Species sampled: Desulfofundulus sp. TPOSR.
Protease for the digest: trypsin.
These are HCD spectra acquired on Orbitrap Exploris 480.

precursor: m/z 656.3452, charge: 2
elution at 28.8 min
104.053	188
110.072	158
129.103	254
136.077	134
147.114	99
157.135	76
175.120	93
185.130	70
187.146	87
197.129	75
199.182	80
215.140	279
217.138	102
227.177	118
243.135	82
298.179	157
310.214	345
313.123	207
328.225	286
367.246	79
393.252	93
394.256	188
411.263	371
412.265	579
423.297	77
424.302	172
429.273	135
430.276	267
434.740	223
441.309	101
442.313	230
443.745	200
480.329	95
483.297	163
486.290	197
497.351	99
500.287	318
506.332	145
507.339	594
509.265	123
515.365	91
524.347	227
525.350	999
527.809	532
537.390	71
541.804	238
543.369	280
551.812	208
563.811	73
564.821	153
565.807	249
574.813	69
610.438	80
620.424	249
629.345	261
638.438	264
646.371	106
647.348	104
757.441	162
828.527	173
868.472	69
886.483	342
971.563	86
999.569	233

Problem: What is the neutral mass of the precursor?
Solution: Neutral mass: 1310.676 Da; formula: (m/z − 1.00728) × 2.

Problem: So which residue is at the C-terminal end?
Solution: Y, that is, tyrosine.

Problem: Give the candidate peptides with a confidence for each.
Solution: RPLFDKELMY (0.99)

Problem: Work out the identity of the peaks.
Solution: y2 = 313.123 | b3 = 367.246 | b5 = 629.345 | b6 = 757.441 | b7 = 886.483 | b7 2+ = 443.745 | b8 = 999.569 | b8 2+ = 500.287 | b9 2+ = 565.807 | b7-H2O = 868.472 | b7-H2O 2+ = 434.740 | immonium M = 104.053 | immonium Y = 136.077

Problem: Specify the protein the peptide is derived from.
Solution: Homocitrate synthase (nifV, A0A6N7IQ17, Desulfofundulus thermobenzoicus), residues 365 to 374 (shared; other genes: 1).

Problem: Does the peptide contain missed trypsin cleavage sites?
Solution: 1, after K6.

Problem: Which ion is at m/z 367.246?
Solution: m/z 367.246: b3, the first 3 residues (RPL), charge 1+.